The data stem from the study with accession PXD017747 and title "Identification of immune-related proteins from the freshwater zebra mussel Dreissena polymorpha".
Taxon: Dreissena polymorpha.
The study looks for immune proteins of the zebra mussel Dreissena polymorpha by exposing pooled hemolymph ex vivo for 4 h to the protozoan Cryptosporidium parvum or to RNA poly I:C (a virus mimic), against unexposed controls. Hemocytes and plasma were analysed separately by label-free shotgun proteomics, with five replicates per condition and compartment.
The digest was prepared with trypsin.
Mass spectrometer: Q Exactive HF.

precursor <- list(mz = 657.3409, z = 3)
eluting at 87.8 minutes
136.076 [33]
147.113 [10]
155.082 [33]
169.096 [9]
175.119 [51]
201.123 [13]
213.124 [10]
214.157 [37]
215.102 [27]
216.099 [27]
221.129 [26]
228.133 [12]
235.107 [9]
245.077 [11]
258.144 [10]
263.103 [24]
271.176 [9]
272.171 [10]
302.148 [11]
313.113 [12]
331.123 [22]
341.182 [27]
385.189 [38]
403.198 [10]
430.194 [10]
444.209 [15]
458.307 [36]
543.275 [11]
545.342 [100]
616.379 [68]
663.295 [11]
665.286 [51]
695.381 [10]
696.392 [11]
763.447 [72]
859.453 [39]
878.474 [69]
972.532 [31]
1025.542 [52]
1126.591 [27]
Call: VDSQLPGFTFDFASGLLR
Confidence: very strong
PTMs: none
Precursor mass error: +3.2 ppm
Intensity explained: 64%
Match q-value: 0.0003
Taxon: Dreissena polymorpha
Assignments:
136.076 [33] ?
147.113 [10] ?
155.082 [33] internal PG
169.096 [9] ?
175.119 [51] y1+
201.123 [13] ?
213.124 [10] ?
214.157 [37] ?
215.102 [27] b2+
216.099 [27] internal SQ
221.129 [26] ?
228.133 [12] ?
235.107 [9] internal FD-CO
245.077 [11] ?
258.144 [10] internal SGL
263.103 [24] internal FD
271.176 [9] y2-NH3+
272.171 [10] ?
302.148 [11] internal PGF
313.113 [12] internal DSQ-H2O
331.123 [22] internal DSQ
341.182 [27] ?
385.189 [38] ?
403.198 [10] internal PGFT
430.194 [10] b4+
444.209 [15] internal DSQL
458.307 [36] y4+
543.275 [11] b5+
545.342 [100] y5+
616.379 [68] y6+
663.295 [11] ?
665.286 [51] ?
695.381 [10] ?
696.392 [11] ?
763.447 [72] y7+
859.453 [39] ?
878.474 [69] y8+
972.532 [31] ?
1025.542 [52] y9+
1126.591 [27] y10+